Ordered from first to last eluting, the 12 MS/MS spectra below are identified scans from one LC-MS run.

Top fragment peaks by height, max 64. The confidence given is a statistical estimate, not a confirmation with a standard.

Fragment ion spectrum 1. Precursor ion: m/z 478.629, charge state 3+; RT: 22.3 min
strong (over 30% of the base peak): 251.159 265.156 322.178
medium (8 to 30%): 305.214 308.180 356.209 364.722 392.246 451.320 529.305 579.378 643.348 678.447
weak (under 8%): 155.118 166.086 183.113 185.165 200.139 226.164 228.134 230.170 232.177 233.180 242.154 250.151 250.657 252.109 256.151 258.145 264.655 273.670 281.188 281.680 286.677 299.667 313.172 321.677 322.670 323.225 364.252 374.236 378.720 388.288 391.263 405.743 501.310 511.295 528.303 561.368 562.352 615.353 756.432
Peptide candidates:
1. [+304.2071]-SHNIVQK[+304.2071] [very strong]
Intensity explained: 68% | Source protein: Inositol 1,4,5-trisphosphate-gated calcium channel ITPR1 (Itpr1, P29994) | Stretches of unproven order: none
Identified fragments: 451.320 y1, 226.164 y1++, 579.378 y2, 678.447 y3, 392.246 b1, 529.305 b2, 265.156 b2++, 643.348 b3, 322.178 b3++, 756.432 b4, 378.720 b4++, 561.368 y2-H2O, 562.352 y2-NH3, 281.680 y2-NH3++, 511.295 b2-H2O, 256.151 b2-H2O++, 313.172 b3-H2O++, 364.252 a1, 501.310 a2, 615.353 a3, 200.139 int. NI-CO, 228.134 int. NI, 252.109 int. HN, 305.214 whole tag

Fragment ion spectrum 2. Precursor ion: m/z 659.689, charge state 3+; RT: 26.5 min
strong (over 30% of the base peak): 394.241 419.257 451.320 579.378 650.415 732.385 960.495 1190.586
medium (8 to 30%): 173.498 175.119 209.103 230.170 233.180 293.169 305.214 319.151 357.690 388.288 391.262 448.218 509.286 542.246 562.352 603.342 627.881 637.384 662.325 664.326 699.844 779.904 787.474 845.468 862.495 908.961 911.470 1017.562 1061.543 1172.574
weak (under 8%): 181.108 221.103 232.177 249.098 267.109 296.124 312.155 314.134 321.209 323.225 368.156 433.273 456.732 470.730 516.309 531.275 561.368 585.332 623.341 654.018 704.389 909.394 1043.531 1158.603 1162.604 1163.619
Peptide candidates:
1. [+304.2071]-NPSELDTEHAQK[+304.2071] [very strong]
Intensity explained: 74% | Source protein: Distrobrevin binding protein 1, isoform CRA_c (Dtnbp1, A6J727) | Stretches of unproven order: none
Identified fragments: 451.320 y1, 579.378 y2, 650.415 y3, 787.474 y4, 394.241 y4++, 1017.562 y6, 509.286 y6++, 623.341 y8++, 779.904 y11++, 419.257 b1, 516.309 b2, 603.342 b3, 732.385 b4, 845.468 b5, 960.495 b6, 1061.543 b7, 1190.586 b8, 664.326 b9++, 699.844 b10++, 561.368 y2-H2O, 562.352 y2-NH3, 585.332 b3-H2O, 1043.531 b7-H2O, 1172.574 b8-H2O, 391.262 a1, 704.389 a4, 654.018 precursor-NH3+++, 181.108 int. HA-CO, 209.103 int. HA, 249.098 int. EH-H2O, 267.109 int. EH, 296.124 int. PSE-H2O, 314.134 int. PSE, 368.156 int. TEH, 542.246 int. PSELD, 305.214 whole tag

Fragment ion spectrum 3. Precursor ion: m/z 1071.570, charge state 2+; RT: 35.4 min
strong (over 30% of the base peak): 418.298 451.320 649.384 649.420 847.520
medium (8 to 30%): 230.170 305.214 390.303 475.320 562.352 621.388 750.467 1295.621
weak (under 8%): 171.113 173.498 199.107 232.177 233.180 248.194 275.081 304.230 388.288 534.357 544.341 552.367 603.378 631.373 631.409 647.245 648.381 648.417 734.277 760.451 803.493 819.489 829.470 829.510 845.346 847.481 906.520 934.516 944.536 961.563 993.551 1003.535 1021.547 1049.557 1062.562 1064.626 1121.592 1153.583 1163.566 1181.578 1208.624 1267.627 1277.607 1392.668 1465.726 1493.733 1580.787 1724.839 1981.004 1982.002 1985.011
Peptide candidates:
1. [+304.2071]-LGSSPTSSC[+57.0215]NPTPTK[+304.2071] [very strong]
Intensity explained: 86% | Source protein: Sperm antigen with calponin homology and coiled-coil domains 1 (Specc1, A0A0G2K5D7) | Stretches of unproven order: P5-T6
Identified fragments: 451.320 y1, 552.367 y2, 649.420 y3, 750.467 y4, 847.520 y5, 961.563 y6, 1121.592 y7, 1208.624 y8, 1580.787 y12, 1724.839 y14, 418.298 b1, 475.320 b2, 562.352 b3, 649.384 b4, 847.481 b6, 934.516 b7, 1021.547 b8, 1181.578 b9, 1295.621 b10, 1392.668 b11, 1493.733 b12, 631.409 y3-H2O, 829.510 y5-H2O, 944.536 y6-NH3, 544.341 b3-H2O, 631.373 b4-H2O, 829.470 b6-H2O, 1003.535 b8-H2O, 1163.566 b9-H2O, 1277.607 b10-H2O, 390.303 a1, 534.357 a3, 621.388 a4, 819.489 a6, 906.520 a7, 993.551 a8, 1153.583 a9, 1267.627 a10, 1465.726 a12, 1062.562 precursor-H2O++, 171.113 int. PT-CO, 199.107 int. PT, 275.081 int. C[+57.0215]N, 647.245 int. PTSSC[+57.0215]N, 305.214 whole tag

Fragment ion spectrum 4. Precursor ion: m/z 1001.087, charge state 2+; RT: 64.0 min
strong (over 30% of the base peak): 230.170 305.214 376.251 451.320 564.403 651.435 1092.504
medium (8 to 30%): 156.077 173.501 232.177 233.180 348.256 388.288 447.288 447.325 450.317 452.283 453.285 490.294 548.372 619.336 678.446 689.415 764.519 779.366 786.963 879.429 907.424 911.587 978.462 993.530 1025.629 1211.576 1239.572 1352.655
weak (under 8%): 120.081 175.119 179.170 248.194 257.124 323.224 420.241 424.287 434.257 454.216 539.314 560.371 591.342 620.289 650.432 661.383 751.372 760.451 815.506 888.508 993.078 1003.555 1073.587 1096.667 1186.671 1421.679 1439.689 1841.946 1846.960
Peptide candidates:
1. [+304.2071]-AALEAQNALHNIK[+304.2071] [very strong]
Intensity explained: 32% | Source protein: CUGBP Elav-like family member 2 (Celf2, Q792H5) | Stretches of unproven order: N7-A8
Identified fragments: 451.320 y1, 564.403 y2, 678.446 y3, 815.506 y4, 376.251 b1, 447.288 b2, 560.371 b3, 689.415 b4, 760.451 b5, 888.508 b6, 1073.587 b8, 1186.671 b9, 348.256 a1, 305.214 whole tag

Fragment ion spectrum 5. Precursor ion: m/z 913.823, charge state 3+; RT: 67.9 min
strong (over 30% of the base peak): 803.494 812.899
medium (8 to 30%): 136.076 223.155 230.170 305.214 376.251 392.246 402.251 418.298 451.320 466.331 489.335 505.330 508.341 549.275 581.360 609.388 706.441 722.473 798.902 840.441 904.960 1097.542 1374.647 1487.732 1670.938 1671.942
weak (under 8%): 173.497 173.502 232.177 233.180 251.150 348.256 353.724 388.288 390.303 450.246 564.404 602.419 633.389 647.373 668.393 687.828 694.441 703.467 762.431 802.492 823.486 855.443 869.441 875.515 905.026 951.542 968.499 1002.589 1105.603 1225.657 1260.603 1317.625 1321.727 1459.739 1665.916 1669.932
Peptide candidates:
1. [+304.2071]-LYSGDQEYGGLHIAQPPTGK[+304.2071] [very strong]
Intensity explained: 62% | Source protein: UBX domain-containing protein 2B (Ubxn2b, P0C627) | Stretches of unproven order: G4-D5
Identified fragments: 451.320 y1, 508.341 y2, 609.388 y3, 706.441 y4, 353.724 y4++, 803.494 y5, 402.251 y5++, 1002.589 y7, 418.298 b1, 581.360 b2, 668.393 b3, 840.441 b5, 968.499 b6, 1097.542 b7, 1260.603 b8, 1317.625 b9, 1374.647 b10, 1487.732 b11, 812.899 b12++, 869.441 b13++, 904.960 b14++, 390.303 a1, 1459.739 a11, 223.155 int. LH-CO, 251.150 int. LH, 450.246 int. HIAQ, 136.076 imm Y, 305.214 whole tag

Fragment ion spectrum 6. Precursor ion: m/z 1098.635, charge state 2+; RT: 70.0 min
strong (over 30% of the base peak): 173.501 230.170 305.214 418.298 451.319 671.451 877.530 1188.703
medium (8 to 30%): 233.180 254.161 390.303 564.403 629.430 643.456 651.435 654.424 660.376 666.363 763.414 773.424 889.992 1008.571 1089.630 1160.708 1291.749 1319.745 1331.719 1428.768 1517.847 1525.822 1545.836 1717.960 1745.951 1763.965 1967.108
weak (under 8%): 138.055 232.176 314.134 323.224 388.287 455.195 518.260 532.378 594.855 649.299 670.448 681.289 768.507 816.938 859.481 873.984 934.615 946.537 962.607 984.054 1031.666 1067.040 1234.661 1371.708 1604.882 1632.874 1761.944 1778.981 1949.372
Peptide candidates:
1. [+304.2071]-LPRPPPPEMPESLK[+304.2071] [very strong]
Intensity explained: 81% | Source protein: Solute carrier family 25 member 3 (Slc25a3, P16036) | Stretches of unproven order: P2-R3, P7-E8, P10-E11
Identified fragments: 451.319 y1, 564.403 y2, 651.435 y3, 877.530 y5, 1008.571 y6, 1234.661 y8, 1331.719 y9, 666.363 y9++, 1428.768 y10, 1525.822 y11, 763.414 y11++, 1778.981 y13, 889.992 y13++, 418.298 b1, 671.451 b3, 768.507 b4, 962.607 b6, 1188.703 b8, 594.855 b8++, 1319.745 b9, 660.376 b9++, 1545.836 b11, 773.424 b11++, 1632.874 b12, 816.938 b12++, 1745.951 b13, 1761.944 y13-NH3, 654.424 b3-NH3, 390.303 a1, 643.456 a3, 934.615 a6, 1160.708 a8, 1291.749 a9, 1517.847 a11, 1604.882 a12, 1717.960 a13, 1089.630 precursor-H2O++, 254.161 int. PR, 314.134 int. PES, 455.195 int. PPEM, 518.260 int. PPPPE, 649.299 int. PPPPEM, 681.289 int. PPEMPE, 305.214 whole tag

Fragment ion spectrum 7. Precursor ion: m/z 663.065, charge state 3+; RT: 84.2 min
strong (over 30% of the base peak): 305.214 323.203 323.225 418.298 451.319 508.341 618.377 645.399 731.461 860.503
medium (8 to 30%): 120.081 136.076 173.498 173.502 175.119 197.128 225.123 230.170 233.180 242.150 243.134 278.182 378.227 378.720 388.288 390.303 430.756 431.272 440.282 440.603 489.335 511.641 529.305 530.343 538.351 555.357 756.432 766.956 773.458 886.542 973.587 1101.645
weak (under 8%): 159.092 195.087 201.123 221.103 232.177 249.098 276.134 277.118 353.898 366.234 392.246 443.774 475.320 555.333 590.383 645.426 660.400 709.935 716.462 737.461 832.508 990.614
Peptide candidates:
1. [+304.2071]-IAELELQLQHGK[+304.2071] [very strong]
Intensity explained: 63% | Stretches of unproven order: none
Identified fragments: 451.319 y1, 508.341 y2, 645.399 y3, 323.203 y3++, 773.458 y4, 886.542 y5, 443.774 y5++, 418.298 b1, 489.335 b2, 618.377 b3, 731.461 b4, 860.503 b5, 973.587 b6, 1101.645 b7, 756.432 y4-NH3, 378.720 y4-NH3++, 390.303 a1, 590.383 a3, 832.508 a5, 195.087 int. HG, 225.123 int. EL-H2O, 242.150 int. LQ, 243.134 int. EL, 305.214 whole tag

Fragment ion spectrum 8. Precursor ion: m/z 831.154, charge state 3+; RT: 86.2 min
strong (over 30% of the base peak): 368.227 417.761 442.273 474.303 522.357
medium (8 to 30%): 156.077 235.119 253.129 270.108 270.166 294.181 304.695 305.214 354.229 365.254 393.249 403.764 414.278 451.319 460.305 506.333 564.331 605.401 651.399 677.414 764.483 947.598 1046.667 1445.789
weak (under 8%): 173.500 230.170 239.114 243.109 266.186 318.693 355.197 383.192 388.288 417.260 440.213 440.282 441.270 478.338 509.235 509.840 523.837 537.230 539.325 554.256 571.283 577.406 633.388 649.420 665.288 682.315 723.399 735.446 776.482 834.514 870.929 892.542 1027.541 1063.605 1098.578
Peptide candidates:
1. [+304.2071]-HPPVVLVPGDLGNQLEAK[+304.2071] [very strong]
Intensity explained: 69% | Source protein: Lysosomal phospholipase A and acyltransferase (Pla2g15, Q675A5) | Stretches of unproven order: P8-L11, G12-N13
Identified fragments: 451.319 y1, 522.357 y2, 651.399 y3, 764.483 y4, 892.542 y5, 1063.605 y7, 1445.789 y11, 723.399 y11++, 442.273 b1, 539.325 b2, 270.166 b2++, 318.693 b3++, 735.446 b4, 368.227 b4++, 834.514 b5, 417.761 b5++, 947.598 b6, 474.303 b6++, 1046.667 b7, 523.837 b7++, 633.388 y3-H2O, 414.278 a1, 243.109 int. NQ, 270.108 int. PGD, 294.181 int. PPV, 383.192 int. PGDL, 393.249 int. PPVV, 440.213 int. PGDLG, 506.333 int. PPVVL, 554.256 int. PGDLGN, 605.401 int. PPVVLV, 305.214 whole tag

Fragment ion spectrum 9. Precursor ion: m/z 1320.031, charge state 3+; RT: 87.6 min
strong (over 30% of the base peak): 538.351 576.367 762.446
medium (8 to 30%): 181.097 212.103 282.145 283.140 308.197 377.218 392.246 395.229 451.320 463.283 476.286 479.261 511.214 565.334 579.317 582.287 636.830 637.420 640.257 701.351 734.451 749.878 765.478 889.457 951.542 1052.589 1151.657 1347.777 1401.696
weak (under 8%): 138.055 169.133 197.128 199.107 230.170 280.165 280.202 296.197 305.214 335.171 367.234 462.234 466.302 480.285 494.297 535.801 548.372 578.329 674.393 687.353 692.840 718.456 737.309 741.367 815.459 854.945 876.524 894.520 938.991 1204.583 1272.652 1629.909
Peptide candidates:
1. [+304.2071]-SALWPM[+15.9949]QSDEPPLSVAPTTPNAPVVTGEQVSK[+304.2071] [strong]
Intensity explained: 72% | Stretches of unproven order: P5-T19, P20-A22, P23-V24
Identified fragments: 451.320 y1, 538.351 y2, 637.420 y3, 765.478 y4, 894.520 y5, 951.542 y6, 1052.589 y7, 1151.657 y8, 1347.777 y10, 674.393 y10++, 1629.909 y13, 815.459 y13++, 392.246 b1, 463.283 b2, 576.367 b3, 762.446 b4, 1272.652 b9-CH4SO, 1401.696 b10-CH4SO, 548.372 a3, 734.451 a4, 169.133 int. PV-CO, 181.097 int. PT-H2O, 197.128 int. PV, 199.107 int. PT, 212.103 int. PN, 283.140 int. PNA, 296.197 int. PVV, 308.197 int. PPL, 367.234 int. APVV, 395.229 int. PPLS, 479.261 int. PNAPV, 494.297 int. PPLSV, 565.334 int. PPLSVA, 578.329 int. PNAPVV, 582.287 int. PTTPNA, 305.214 whole tag

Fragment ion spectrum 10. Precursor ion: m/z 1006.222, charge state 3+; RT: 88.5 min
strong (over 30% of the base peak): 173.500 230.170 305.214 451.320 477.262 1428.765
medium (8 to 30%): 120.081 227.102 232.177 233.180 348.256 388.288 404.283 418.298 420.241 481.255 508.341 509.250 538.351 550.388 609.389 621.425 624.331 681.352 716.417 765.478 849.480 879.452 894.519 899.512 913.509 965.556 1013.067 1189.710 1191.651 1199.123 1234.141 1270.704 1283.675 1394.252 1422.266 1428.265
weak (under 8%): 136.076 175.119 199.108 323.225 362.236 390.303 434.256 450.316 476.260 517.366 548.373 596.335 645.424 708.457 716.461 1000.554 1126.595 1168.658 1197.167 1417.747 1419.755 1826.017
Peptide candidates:
1. [+304.2071]-GDFGPTLGLLRPAPEPEAEGSAVK[+304.2071] [very strong]
Intensity explained: 54% | Source protein: Myocyte-specific enhancer factor 2D (Mef2d, O89038) | Stretches of unproven order: P5-T6, G8-R11, P12-A13, P14-E15, P16-E17
Identified fragments: 451.320 y1, 550.388 y2, 621.425 y3, 708.457 y4, 765.478 y5, 894.519 y6, 965.556 y7, 1191.651 y9, 596.335 y9++, 1417.747 y11, 1013.067 y17++, 1168.658 y20++, 1197.167 y21++, 1270.704 y22++, 362.236 b1, 477.262 b2, 624.331 b3, 681.352 b4, 879.452 b6, 716.417 b11++, 1826.017 b15, 913.509 b15++, 1126.595 b19++, 1234.141 b22++, 1283.675 b23++, 1000.554 precursor-NH3+++, 199.108 int. PT, 227.102 int. PE, 120.081 imm F, 305.214 whole tag

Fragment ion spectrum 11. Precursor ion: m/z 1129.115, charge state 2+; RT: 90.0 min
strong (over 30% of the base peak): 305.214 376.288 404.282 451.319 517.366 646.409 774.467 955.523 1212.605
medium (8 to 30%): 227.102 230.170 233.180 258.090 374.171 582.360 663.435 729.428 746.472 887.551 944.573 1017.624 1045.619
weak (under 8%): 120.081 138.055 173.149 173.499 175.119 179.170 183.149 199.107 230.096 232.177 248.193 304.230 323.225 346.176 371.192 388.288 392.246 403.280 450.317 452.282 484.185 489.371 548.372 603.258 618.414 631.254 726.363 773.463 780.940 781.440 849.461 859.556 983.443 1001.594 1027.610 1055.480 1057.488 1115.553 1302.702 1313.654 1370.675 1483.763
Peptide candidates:
1. [+304.2071]-VIEQLGTPC[+57.0215]PEFMK[+304.2071] [very strong]
Intensity explained: 83% | Stretches of unproven order: P10-E11
Identified fragments: 451.319 y1, 582.360 y2, 729.428 y3, 955.523 y5, 1115.553 y6, 1212.605 y7, 1313.654 y8, 1370.675 y9, 1483.763 y10, 404.282 b1, 517.366 b2, 646.409 b3, 774.467 b4, 887.551 b5, 944.573 b6, 1045.619 b7, 1302.702 b9, 1027.610 b7-H2O, 376.288 a1, 489.371 a2, 618.414 a3, 746.472 a4, 859.556 a5, 1017.624 a7, 199.107 int. TP, 227.102 int. PE, 230.096 int. PC[+57.0215]-CO, 258.090 int. PC[+57.0215], 371.192 int. IEQ, 374.171 int. PEF, 484.185 int. PC[+57.0215]PE, 631.254 int. PC[+57.0215]PEF, 120.081 imm F, 305.214 whole tag

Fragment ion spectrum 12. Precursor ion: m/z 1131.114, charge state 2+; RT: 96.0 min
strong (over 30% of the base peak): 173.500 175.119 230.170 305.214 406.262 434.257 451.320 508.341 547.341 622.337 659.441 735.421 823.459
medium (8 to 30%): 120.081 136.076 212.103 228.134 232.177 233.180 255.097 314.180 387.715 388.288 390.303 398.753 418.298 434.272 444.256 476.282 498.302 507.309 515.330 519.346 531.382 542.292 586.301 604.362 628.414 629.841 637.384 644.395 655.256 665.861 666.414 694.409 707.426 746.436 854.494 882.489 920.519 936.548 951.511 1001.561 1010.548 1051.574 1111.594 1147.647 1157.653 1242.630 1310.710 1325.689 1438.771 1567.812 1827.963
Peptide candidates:
1. [+304.2071]-ELFEQYGAVYEINILR [very strong]
Intensity explained: 39% | Stretches of unproven order: G7-A8, Y10-E11, N13-L15
Identified fragments: 175.119 y1, 515.330 y4, 628.414 y5, 920.519 y7, 1147.647 y10, 1310.710 y11, 1438.771 y12, 1567.812 y13, 1827.963 y15, 434.257 b1, 547.341 b2, 694.409 b3, 823.459 b4, 951.511 b5, 1242.630 b8, 498.302 y4-NH3, 406.262 a1, 519.346 a2, 666.414 a3, 228.134 int. GAV, 120.081 imm F, 136.076 imm Y, 305.214 whole tag
Likely co-fragmented peptide: [+304.2071]-TTDIFQTVDLWEGK[+304.2071], 2+, precursor 1131.12. Ions: 451.320 y1, 507.309 b2, 508.341 y2, 622.337 b3, 637.384 y3, 735.421 b4, 882.489 b5, 936.548 y5, 1010.548 b6, 1051.574 y6, 1111.594 b7, 1325.689 b9

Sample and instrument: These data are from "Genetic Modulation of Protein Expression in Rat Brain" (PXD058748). Species: Rattus norvegicus. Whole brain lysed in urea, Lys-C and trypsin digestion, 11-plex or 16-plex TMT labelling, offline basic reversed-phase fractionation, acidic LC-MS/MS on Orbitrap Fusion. Experimental condition: material: whole brain. The sample was digested using trypsin. The spectra come from Orbitrap Fusion, and fragmentation was by HCD.